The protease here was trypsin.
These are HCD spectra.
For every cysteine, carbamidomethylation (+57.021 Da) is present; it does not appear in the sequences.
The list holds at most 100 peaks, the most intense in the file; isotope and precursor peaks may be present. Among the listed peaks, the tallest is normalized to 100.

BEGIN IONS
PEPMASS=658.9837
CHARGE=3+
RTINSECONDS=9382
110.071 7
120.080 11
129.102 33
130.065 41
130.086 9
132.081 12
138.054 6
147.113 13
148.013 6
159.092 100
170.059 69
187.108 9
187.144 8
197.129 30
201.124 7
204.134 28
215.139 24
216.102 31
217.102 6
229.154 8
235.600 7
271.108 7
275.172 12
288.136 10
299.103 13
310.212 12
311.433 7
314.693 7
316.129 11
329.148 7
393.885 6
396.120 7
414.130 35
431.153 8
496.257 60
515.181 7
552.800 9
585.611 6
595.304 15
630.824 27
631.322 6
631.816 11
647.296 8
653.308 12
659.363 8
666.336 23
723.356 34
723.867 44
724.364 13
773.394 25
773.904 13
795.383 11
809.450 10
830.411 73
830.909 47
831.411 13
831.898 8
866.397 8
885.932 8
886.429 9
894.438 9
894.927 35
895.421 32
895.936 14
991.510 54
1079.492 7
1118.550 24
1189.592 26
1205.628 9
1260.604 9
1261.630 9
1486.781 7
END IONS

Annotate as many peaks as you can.
y1 +K at 147.113, y2 +G at 204.134, y3 +A at 275.172, y10 at 1118.550, y11 +A at 1189.592, y11++ at 595.304, y12++ +A at 630.824, y13++ +A at 666.336, y14++ +N at 723.356, y16++ +DV at 830.411, y17++ +E at 894.927, b2 +WE at 316.129, b3 +D at 431.153, y1-H2O at 129.102, y1-NH3 at 130.086, y2-NH3 at 187.108, y17-H2O++ at 885.932, a2 at 288.136, parent-NH3+++ at 653.308, internal-DVN at 329.148, W immonium at 159.092, y12++ isotope at 631.322, y16++ isotope at 830.909, y16++ 2nd isotope at 831.411, y17-H2O++ isotope at 886.429, y17++ isotope at 895.421

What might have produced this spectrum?
WEDVNAAACDLAREVAGK (prob. 0.99)

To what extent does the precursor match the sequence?
A theoretical m/z of 658.9828 puts the error at +1.4 ppm.

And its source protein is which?
S-methylmethionine--homocysteine S-methyltransferase BHMT2 (BHMT2, Q9H2M3), residues 87 to 104.